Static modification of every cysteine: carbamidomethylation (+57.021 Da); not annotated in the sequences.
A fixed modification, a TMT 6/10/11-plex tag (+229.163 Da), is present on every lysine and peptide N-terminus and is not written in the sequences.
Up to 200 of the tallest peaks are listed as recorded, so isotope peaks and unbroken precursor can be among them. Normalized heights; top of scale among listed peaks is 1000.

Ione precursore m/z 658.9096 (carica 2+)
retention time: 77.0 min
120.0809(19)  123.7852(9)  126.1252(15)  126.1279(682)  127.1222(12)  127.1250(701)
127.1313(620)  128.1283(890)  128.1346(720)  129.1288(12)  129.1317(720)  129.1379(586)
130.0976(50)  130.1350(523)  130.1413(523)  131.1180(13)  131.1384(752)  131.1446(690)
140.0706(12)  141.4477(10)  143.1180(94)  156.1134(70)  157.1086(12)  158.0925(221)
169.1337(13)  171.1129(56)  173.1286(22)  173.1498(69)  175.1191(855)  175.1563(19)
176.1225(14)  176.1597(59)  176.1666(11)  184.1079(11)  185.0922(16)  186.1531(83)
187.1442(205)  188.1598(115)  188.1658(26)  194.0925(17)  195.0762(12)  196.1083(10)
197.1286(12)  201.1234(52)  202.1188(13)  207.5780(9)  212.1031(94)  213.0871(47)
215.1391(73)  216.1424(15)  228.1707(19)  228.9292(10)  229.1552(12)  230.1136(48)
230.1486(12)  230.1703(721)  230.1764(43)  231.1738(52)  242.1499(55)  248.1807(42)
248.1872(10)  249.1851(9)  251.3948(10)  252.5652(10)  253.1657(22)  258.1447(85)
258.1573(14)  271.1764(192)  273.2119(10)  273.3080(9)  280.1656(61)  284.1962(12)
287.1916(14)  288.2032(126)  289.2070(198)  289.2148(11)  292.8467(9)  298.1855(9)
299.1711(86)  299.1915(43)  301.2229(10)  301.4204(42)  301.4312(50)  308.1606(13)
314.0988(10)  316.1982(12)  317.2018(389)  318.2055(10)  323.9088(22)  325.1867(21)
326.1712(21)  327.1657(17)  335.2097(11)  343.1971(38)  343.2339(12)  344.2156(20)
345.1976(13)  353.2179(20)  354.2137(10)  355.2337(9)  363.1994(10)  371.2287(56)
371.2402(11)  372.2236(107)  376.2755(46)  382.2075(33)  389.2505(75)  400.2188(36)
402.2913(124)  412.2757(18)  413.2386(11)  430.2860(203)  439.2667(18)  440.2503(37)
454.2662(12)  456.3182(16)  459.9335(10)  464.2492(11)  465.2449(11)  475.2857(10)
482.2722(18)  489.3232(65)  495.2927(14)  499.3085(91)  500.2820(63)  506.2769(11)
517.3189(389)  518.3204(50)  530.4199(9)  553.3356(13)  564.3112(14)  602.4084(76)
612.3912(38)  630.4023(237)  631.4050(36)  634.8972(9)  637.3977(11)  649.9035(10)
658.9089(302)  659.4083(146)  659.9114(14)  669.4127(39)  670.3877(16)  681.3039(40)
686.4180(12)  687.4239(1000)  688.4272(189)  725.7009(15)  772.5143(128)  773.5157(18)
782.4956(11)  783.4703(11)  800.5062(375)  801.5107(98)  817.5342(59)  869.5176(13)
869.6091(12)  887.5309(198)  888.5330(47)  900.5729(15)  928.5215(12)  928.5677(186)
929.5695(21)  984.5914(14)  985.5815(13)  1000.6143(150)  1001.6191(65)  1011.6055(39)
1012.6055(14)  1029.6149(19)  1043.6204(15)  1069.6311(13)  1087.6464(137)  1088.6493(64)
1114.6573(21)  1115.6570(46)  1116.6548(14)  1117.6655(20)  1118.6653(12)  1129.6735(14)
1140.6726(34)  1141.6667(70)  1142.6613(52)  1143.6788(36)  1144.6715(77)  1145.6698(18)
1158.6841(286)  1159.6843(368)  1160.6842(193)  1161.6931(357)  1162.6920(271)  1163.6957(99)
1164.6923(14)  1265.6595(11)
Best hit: SLSLGLQTLR, probability 99%
Formula: C55[13C]4H106N15[15N]O17
Cleavages seen: 9 of 9
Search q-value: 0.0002
Neutral mass: 1315.805 Da
Fragment annotation: 175.1191 = y1, 288.2032 = y2, 389.2505 = y3, 887.5309 = y8, 1000.6143 = y9, 317.2018 = b1, 430.2860 = b2, 517.3189 = b3, 630.4023 = b4, 687.4239 = b5, 800.5062 = b6, 928.5677 = b7, 1029.6149 = b8, 157.1086 = y1-H2O, 158.0925 = y1-NH3, 271.1764 = y2-NH3, 371.2402 = y3-H2O, 372.2236 = y3-NH3, 500.2820 = y4-NH3, 670.3877 = y6-NH3, 335.2097 = y6-H2O++, 783.4703 = y7-NH3, 869.5176 = y8-H2O, 412.2757 = b2-H2O, 499.3085 = b3-H2O, 612.3912 = b4-H2O, 669.4127 = b5-H2O, 782.4956 = b6-H2O, 1011.6055 = b8-H2O, 289.2070 = a1, 402.2913 = a2, 489.3232 = a3, 602.4084 = a4, 772.5143 = a6, 900.5729 = a7, 1001.6191 = a8, 649.9035 = p-H2O++, 658.9089 = p++, 143.1180 = int. LG-CO, 171.1129 = int. LG, 173.1286 = int. LS-CO, 187.1442 = int. TL-CO, 197.1286 = int. TL-H2O, 201.1234 = int. LS, 202.1188 = int. QT-CO, 212.1031 = int. QT-H2O, 215.1391 = int. TL, 230.1136 = int. QT, 242.1499 = int. LQ, 258.1447 = int. SLG, 284.1962 = int. LGL, 299.1711 = int. GLQ, 325.1867 = int. LQT-H2O, 343.1971 = int. LQT, 371.2287 = int. LSLG, 400.2188 = int. GLQT, 230.1703 = cleaved tag, 126.1252 = reporter ion, 126.1279 = reporter ion, 127.1222 = reporter ion, 127.1250 = reporter ion, 127.1313 = reporter ion, 128.1283 = reporter ion, 128.1346 = reporter ion, 129.1288 = reporter ion, 129.1317 = reporter ion, 129.1379 = reporter ion, 130.1350 = reporter ion, 130.1413 = reporter ion, 131.1384 = reporter ion, 131.1446 = reporter ion, 176.1225 = y1 iso1, 216.1424 = int. TL iso1, 231.1738 = cleaved tag iso1, 318.2055 = b1 iso1, 518.3204 = b3 iso1, 631.4050 = b4 iso1, 659.4083 = p++ iso1, 659.9114 = p++ iso2, 688.4272 = b5 iso1, 773.5157 = a6 iso1, 801.5107 = b6 iso1, 888.5330 = y8 iso1, 929.5695 = b7 iso1, 1012.6055 = b8-H2O iso1

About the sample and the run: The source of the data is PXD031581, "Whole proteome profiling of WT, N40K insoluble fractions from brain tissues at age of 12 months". The biological material was derived from Mus musculus. The protein sample was treated with trypsin for digestion. Instrument: Q Exactive HF (fragmentation by HCD).